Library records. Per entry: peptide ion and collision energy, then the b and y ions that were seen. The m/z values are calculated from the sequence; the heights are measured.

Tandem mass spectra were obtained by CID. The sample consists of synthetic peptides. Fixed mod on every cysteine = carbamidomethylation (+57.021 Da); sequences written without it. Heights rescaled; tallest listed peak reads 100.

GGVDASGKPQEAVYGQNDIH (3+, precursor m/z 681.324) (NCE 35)
214.119	2	b3
269.161	6	y2
329.146	4	b4
342.159	2	y6^2
384.188	5	y3
385.196	1	b9^2
400.183	8	b5
423.691	23	y7^2
473.225	10	y8^2
487.215	7	b6
498.231	13	y4
508.743	3	y9^2
513.746	7	b11^2
544.236	3	b7
549.265	82	b12^2
573.265	5	y10^2
598.799	79	b13^2
626.289	15	y5
637.294	10	y11^2
672.331	18	b8
708.841	21	b15^2
749.868	1	y13^2
769.384	3	b9
772.871	7	b16^2
778.379	24	y14^2
821.895	36	y15^2
829.892	10	b17^2
846.374	100	y7
857.413	15	y16^2
887.406	9	b18^2
897.442	5	b10
914.927	19	y17^2
943.948	3	b19^2
945.442	11	y8
992.972	1	y19^2
1016.480	3	y9
1026.485	2	b11
1097.522	8	b12
1196.591	18	b13

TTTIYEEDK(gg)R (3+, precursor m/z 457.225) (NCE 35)
175.119	5	y1
203.103	11	b2
266.646	1	y3^2
331.167	4	y4^2
395.688	1	y5^2
417.234	8	b4
532.284	4	y3
533.762	8	y7^2
580.298	1	b5
584.286	100	y8^2
634.810	4	y9^2
661.326	3	y4
790.369	1	y5
953.432	4	y6

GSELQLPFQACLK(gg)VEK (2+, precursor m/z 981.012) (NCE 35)
375.224	2	y3
387.187	4	b4
515.246	3	b5
617.362	4	y4
628.330	13	b6
667.350	5	y10^2
723.892	6	y11^2
730.446	3	y5
787.922	2	y12^2
843.438	1	b14^2
844.464	5	y13^2
872.451	2	b8
890.476	6	y6
907.959	2	b15^2
908.985	3	y14^2
952.501	4	y15^2
961.514	8	y7
1000.510	3	b9
1071.547	3	b10
1089.572	5	y8
1231.578	1	b11
1236.641	3	y9
1333.693	100	y10
1344.662	1	b12
1446.777	16	y11
1574.836	3	y12
1586.800	3	b13
1685.868	3	b14

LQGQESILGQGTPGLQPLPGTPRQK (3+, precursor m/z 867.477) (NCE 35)
343.701	1	y6^2
392.227	18	y7^2
427.230	3	b4
431.272	2	y3
497.296	16	y9^2
528.325	8	y4
556.273	5	b5
561.325	4	y10^2
629.373	5	y5
643.305	2	b6
646.378	2	y12^2
686.394	7	y6
694.904	25	y13^2
745.428	8	y14^2
756.389	8	b7
773.939	23	y15^2
783.447	22	y7
837.968	6	y16^2
896.531	3	y8
923.021	25	y18^2
926.494	4	b9
979.563	4	y19^2
993.584	10	y9
1023.079	24	y20^2
1054.553	6	b10
1087.600	16	y21^2
1111.574	7	b11
1121.643	4	y10
1151.629	7	y22^2
1163.629	2	b23^2
1180.140	100	y23^2
1212.622	10	b12
1227.659	2	b24^2
1234.727	1	y11
1244.169	4	y24^2
1291.748	1	y12
1388.801	3	y13
1479.780	2	b15
1489.849	2	y14
1607.839	4	b16
1817.976	3	b18

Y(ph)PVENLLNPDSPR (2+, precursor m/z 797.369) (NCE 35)
272.172	5	y2
341.090	7	b2
343.167	1	y6^2
359.204	24	y3
440.158	10	b3
456.251	2	y8^2
474.231	3	y4
569.201	13	b4
571.283	100	y5
627.328	3	y11^2
675.854	7	y12^2
683.244	12	b5
685.326	55	y6
909.412	23	b7
911.495	14	y8
1023.455	60	b8
1025.537	31	y9
1120.507	2	b9
1154.580	33	y10
1235.534	18	b10
1253.648	5	y11
1322.566	4	b11
1419.619	1	b12

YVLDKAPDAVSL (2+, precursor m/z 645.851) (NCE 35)
219.134	31	y2
263.139	32	b2
318.202	4	y3
376.223	6	b3
389.239	4	y4
400.729	2	y8^2
458.243	1	y9^2
487.253	10	b9^2
491.250	8	b4
504.266	1	y5
514.785	29	y10^2
536.787	23	b10^2
564.319	5	y11^2
580.303	66	b11^2
601.319	34	y6
619.345	22	b5
672.356	16	y7
690.382	29	b6
787.435	3	b7
800.451	10	y8
902.462	5	b8
915.478	26	y9
973.499	19	b9
1028.562	96	y10
1072.567	100	b10
1159.599	3	b11

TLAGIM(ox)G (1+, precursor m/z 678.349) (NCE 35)
223.075	18	y2
286.176	2	b3
336.159	17	y3
343.198	15	b4
393.180	32	y4
456.282	84	b5
464.217	100	y5
577.301	2	y6
603.317	46	b6

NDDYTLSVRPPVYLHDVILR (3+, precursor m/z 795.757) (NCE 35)
230.077	3	b2
345.104	11	b3
376.724	6	y6^2
401.287	2	y3
433.266	1	y7^2
500.355	10	y4
508.167	5	b4
514.798	3	y8^2
532.754	1	b9^2
564.332	3	y9^2
581.280	1	b10^2
609.215	6	b5
612.859	2	y10^2
615.382	9	y5
661.385	30	y11^2
679.341	1	b12^2
722.299	6	b6
739.436	39	y12^2
752.441	14	y6
788.970	20	y13^2
809.331	2	b7
817.415	2	b14^2
832.486	87	y14^2
865.525	3	y7
885.944	5	b15^2
889.028	66	y15^2
939.552	100	y16^2
943.458	6	b16^2
992.992	2	b17^2
1021.083	36	y17^2
1028.589	3	y8
1049.534	4	b18^2
1064.501	16	b9
1078.597	42	y18^2
1136.110	2	y19^2
1321.763	6	y11
1357.675	1	b12
1633.822	1	b14

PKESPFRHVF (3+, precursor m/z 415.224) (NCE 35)
166.086	26	y1
226.155	8	b2
265.155	15	y2
343.679	1	b6^2
355.198	7	b3
402.214	10	y3
421.730	1	b7^2
442.230	4	b4
445.238	14	y7^2
490.259	100	b8^2
509.759	29	y8^2
539.282	4	b5
539.793	98	b9^2
558.315	4	y4
573.806	37	y9^2
705.383	2	y5
802.436	3	y6
842.452	1	b7
889.468	2	y7

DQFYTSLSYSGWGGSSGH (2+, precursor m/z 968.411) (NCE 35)
300.130	2	y3
387.162	2	y4
391.161	8	b3
444.184	5	y5
501.205	29	y6
554.225	7	b4
641.278	2	y13^2
655.272	8	b5
687.284	15	y7
691.802	3	y14^2
742.304	9	b6
744.306	42	y8
773.334	4	y15^2
831.338	66	y9
846.868	17	y16^2
855.388	21	b7
910.897	19	y17^2
942.420	24	b8
994.401	45	y10
1081.433	100	y11
1105.484	8	b9
1192.516	13	b10
1194.517	21	y12
1249.537	4	b11
1281.549	31	y13
1382.597	27	y14
1435.616	14	b12
1492.638	4	b13
1545.661	9	y15
1549.659	3	b14
1636.691	3	b15
1692.729	3	y16
1780.745	1	b17

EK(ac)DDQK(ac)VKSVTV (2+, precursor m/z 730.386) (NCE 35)
219.134	23	y2
300.155	5	b2
316.703	1	y6^2
318.202	3	y3
405.234	9	y4
414.690	2	b6^2
415.182	4	b3
465.785	2	y8^2
528.272	4	b8^2
530.209	5	b4
533.329	77	y5
571.788	22	b9^2
621.322	63	b10^2
632.398	21	y6
658.268	25	b5
665.864	3	y11^2
671.846	100	b11^2
802.503	15	y7
828.373	12	b6
927.442	58	b7
930.562	9	y8
1045.589	10	y9
1055.537	25	b8
1142.569	10	b9
1160.616	21	y10
1241.637	63	b10

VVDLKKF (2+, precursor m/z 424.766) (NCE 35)
166.086	9	y1
199.144	21	b2
268.184	2	y4^2
294.181	9	y2
314.171	12	b3
325.697	14	y5^2
342.226	4	b6^2
375.231	26	y6^2
535.360	12	y4
555.350	3	b5
650.387	100	y5
683.445	10	b6
749.456	8	y6

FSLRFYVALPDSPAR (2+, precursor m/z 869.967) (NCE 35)
343.209	2	y3
430.241	60	y4
504.293	4	b4
642.321	10	y6
651.361	2	b5
696.375	2	y12^2
698.867	2	b12^2
747.393	1	b13^2
752.917	2	y13^2
755.405	6	y7
796.433	2	y14^2
814.425	4	b6
826.442	13	y8
913.493	3	b7
925.510	5	y9
984.530	4	b8
1088.573	6	y10
1097.614	14	b9
1194.667	1	b10
1235.642	10	y11
1309.694	100	b11
1396.726	4	b12
1564.816	3	b14

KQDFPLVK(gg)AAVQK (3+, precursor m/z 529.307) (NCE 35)
186.598	4	b3^2
257.161	10	b2
260.132	9	b4^2
275.171	12	y2
308.658	17	b5^2
365.200	7	b6^2
372.188	13	b3
374.240	29	y3
379.730	59	y6^2
414.734	11	b7^2
429.264	51	y7^2
445.277	38	y4
485.806	26	y8^2
516.314	100	y5
519.256	46	b4
534.332	8	y9^2
535.803	3	b8^2
571.322	12	b9^2
606.840	23	b10^2
607.866	29	y10^2
616.309	12	b5
656.375	19	b11^2
665.380	12	y11^2
720.404	85	b12^2
729.393	99	b6
758.452	62	y6
828.461	75	b7
857.520	21	y7
970.604	2	y8
1067.657	2	y9
1070.599	2	b8